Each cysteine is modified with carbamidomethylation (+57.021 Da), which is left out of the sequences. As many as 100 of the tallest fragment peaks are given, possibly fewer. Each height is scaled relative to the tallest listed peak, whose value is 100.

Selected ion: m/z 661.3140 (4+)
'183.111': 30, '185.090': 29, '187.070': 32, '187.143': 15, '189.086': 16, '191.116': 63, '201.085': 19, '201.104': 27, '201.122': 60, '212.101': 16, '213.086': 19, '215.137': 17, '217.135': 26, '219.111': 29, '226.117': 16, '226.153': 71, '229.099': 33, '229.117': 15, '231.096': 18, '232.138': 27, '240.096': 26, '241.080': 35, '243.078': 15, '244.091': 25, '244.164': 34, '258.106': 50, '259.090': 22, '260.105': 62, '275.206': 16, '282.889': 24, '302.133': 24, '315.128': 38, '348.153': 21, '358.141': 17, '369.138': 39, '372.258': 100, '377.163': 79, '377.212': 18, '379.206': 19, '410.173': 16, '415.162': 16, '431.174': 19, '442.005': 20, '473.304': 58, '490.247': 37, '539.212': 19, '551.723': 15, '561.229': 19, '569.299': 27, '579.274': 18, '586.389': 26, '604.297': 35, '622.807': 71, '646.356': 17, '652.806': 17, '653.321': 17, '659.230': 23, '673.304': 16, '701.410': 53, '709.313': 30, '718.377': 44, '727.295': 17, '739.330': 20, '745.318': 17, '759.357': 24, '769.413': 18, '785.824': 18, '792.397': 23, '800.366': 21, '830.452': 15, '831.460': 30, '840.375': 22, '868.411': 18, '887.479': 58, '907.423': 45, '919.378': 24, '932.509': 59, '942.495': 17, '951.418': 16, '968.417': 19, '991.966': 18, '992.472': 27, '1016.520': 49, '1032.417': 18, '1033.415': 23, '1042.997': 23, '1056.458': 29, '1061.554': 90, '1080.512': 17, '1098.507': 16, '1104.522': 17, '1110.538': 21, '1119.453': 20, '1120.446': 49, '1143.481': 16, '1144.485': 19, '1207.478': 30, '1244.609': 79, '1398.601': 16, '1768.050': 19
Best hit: TAEEQTSEGQHSIPMEGEDITPKK
Reliability: high
PTMs: none
Precursor error: +3.5 ppm
Share of listed intensity explained: 26%
Bond coverage: 12 of 23
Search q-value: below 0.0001
Order taken from the database: T1-E3, Q5-T6, S7-I13, P14-M15
Interpreted peaks: 372.258 [y3]; 1244.609 [y11]; 622.807 [y11^2+]; 887.479 [y8]; 473.304 [y4]; 701.410 [y6]; 1016.520 [y9]; 315.128 [int(EGQ)]; 992.472 [y18^2+ M+1]; 586.389 [y5]; 302.133 [b3]; 659.230 [int(PMEGED)]; 739.330 [b14-H2O^2+]; 431.174 [b4]; 991.966 [y18^2+]; 358.141 [int(PME)]; 1398.601 [b13]; 275.206 [y2]; 415.162 [int(PMEG)]; 410.173 [int(GQHS)]; 830.452 [y7]

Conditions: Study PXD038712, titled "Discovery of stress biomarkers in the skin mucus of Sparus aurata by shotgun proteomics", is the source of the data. In terms of species, the sample is from Sparus aurata. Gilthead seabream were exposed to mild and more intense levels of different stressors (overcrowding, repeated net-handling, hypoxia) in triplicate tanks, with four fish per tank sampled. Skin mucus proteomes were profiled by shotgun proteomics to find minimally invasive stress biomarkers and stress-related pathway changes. Conditions of this sample: material: skin mucus; treatment: hypoxia. Enzymatic digestion was performed using trypsin. Analysis was carried out on Q Exactive.